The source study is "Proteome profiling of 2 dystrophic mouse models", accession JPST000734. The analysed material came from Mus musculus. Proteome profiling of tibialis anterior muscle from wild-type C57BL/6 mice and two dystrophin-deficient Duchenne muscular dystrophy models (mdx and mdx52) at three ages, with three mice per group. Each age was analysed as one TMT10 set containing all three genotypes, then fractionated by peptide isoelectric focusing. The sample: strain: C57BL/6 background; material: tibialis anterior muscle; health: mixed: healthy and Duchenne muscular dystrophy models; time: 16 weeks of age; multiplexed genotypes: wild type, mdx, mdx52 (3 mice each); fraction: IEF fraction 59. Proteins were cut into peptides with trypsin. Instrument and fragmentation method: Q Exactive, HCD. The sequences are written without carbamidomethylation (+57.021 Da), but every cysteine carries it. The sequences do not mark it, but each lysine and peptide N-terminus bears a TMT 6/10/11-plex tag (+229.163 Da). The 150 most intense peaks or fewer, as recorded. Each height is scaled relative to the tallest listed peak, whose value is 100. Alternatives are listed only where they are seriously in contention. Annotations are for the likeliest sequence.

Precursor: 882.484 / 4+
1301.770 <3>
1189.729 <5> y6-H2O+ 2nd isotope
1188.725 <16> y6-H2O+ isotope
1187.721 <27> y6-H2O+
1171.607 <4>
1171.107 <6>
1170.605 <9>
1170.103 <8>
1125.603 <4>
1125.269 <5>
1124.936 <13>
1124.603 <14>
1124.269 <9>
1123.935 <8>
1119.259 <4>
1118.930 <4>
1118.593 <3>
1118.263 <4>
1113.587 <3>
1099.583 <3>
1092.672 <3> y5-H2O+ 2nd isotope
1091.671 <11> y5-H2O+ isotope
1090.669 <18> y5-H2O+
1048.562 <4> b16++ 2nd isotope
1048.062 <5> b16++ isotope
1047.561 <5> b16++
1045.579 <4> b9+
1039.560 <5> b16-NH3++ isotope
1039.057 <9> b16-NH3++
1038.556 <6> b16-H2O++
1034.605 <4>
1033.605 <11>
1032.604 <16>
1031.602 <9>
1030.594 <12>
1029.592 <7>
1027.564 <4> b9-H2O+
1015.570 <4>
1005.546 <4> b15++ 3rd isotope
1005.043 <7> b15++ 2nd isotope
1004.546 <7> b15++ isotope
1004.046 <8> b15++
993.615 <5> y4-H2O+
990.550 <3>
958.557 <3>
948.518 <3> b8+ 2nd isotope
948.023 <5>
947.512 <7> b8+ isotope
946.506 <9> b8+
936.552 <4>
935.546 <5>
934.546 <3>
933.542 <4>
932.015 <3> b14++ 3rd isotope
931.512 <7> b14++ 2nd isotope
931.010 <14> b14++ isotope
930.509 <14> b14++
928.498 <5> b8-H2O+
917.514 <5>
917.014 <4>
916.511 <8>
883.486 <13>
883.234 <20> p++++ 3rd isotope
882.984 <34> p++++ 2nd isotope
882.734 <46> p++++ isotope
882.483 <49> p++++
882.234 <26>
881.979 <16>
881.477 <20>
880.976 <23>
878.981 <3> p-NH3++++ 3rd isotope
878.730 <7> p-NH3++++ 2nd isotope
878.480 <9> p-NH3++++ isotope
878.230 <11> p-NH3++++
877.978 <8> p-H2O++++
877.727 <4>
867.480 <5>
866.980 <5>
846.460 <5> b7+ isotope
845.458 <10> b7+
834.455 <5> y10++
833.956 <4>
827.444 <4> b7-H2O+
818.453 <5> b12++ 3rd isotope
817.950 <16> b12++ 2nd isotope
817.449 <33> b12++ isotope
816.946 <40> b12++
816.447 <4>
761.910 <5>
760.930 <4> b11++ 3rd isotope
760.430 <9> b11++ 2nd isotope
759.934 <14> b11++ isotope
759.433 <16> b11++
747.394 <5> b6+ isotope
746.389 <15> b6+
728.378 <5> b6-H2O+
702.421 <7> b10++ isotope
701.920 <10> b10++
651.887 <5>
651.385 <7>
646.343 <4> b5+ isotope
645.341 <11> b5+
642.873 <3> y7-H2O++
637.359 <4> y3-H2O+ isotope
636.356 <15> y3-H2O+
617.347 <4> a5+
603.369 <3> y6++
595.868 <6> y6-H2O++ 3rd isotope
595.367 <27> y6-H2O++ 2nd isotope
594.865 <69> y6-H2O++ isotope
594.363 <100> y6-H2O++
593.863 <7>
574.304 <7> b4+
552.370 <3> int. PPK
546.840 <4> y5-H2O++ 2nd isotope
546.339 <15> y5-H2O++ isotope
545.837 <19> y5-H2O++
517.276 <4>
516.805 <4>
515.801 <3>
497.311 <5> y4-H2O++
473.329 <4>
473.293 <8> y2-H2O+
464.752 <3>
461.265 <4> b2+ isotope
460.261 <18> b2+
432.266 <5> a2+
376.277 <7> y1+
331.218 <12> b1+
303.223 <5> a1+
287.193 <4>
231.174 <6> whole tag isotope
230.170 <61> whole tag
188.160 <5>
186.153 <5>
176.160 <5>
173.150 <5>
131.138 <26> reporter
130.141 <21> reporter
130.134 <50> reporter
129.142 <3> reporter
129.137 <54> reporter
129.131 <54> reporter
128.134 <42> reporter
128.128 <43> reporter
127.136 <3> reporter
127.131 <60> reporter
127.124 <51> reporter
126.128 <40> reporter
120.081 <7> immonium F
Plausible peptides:
- TEGGATVTVKDDQVFSMN(-17.03)PPKYDK (uncertain, 40%)